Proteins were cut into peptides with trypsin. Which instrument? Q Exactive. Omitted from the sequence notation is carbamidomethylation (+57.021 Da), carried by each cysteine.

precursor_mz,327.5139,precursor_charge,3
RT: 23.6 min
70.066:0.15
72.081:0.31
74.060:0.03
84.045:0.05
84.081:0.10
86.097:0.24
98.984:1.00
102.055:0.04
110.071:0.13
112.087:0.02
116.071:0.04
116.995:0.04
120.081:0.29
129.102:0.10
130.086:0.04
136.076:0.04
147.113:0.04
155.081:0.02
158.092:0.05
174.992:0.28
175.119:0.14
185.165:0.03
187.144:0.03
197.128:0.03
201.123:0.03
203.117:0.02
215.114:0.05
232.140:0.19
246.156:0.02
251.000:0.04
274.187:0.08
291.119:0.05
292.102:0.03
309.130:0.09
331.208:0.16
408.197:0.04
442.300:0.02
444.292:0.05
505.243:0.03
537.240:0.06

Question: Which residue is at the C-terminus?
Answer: Residue: arginine (R).

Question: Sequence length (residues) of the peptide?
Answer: It has 9 residues.

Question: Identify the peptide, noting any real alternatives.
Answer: GNHVELVGR
Estimated probability: 0.99
Other candidates: none in contention

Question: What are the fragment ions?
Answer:
175.119 y1
232.140 y2
331.208 y3
444.292 y4
309.130 b3
408.197 b4
537.240 b5
158.092 y1-NH3
215.114 y2-NH3
291.119 b3-H2O
292.102 b3-NH3
72.081 imm. V
84.045 imm. E-H2O
86.097 imm. L/I
102.055 imm. E
110.071 imm. H
112.087 imm. R-NH3

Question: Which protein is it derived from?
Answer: Large ribosomal subunit protein mL49 (MEDL_61967, A0A8S3UYR2), residues 172 to 180.

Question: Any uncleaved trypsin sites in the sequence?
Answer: Zero missed sites.

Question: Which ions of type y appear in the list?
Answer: y1, y2, y3 and y4.

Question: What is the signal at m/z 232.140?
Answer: Ion: y2. m/z: 232.140. Corresponds to the last 2 residues (GR), charge 1+.